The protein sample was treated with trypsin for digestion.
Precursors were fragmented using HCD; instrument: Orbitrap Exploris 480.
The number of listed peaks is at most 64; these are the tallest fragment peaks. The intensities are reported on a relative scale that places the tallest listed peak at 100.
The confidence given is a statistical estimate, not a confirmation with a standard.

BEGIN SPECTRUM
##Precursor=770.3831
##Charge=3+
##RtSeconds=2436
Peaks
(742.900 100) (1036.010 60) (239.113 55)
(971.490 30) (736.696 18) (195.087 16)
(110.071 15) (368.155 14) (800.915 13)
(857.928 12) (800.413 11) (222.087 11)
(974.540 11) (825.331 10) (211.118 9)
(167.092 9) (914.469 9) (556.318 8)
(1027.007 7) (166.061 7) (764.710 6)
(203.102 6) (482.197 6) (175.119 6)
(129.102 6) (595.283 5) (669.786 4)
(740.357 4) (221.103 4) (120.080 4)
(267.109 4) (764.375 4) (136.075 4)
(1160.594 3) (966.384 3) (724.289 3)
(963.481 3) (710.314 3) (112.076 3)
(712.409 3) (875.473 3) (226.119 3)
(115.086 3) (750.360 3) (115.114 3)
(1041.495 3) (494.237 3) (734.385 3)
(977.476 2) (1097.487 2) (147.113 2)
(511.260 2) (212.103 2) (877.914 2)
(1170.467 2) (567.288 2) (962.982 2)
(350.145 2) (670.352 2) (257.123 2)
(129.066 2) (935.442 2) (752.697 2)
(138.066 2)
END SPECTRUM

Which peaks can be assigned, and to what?
y1 +R at 175.119, y5 at 556.318, y6 +K[Formyl] at 712.409, y7 +Y at 875.473, y8 +V at 974.540, y10 +AD at 1160.594, y13(2+) +PAR at 742.900, y14(2+) +D at 800.413, y15(2+) +D at 857.928, y16(2+) +I at 914.469, y17(2+) +N at 971.490, y18(2+) +E at 1036.010, y19(3+) +H at 736.696, b2 +TH at 239.113, b3 +E at 368.155, b4 +N at 482.197, b5 +I at 595.283, b6 +D at 710.314, b7 +D at 825.331, y13-NH3(2+) at 734.385, y17-NH3(2+) at 962.982, y18-H2O(2+) at 1027.007, b2-H2O at 221.103, b3-H2O at 350.145, a2 at 211.118, a5 at 567.288, precursor-H2O(3+) at 764.375, precursor-NH3(3+) at 764.710, int. PN at 212.103, int. HE at 267.109, int. HENI at 494.237, int. PARAD at 511.260, imm H at 110.071, imm Y at 136.075, y14(2+) iso1 at 800.915, y17-NH3(2+) iso1 at 963.481

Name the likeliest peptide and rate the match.
1. THENIDDPARADVYK[Formyl]PNLGR (85%)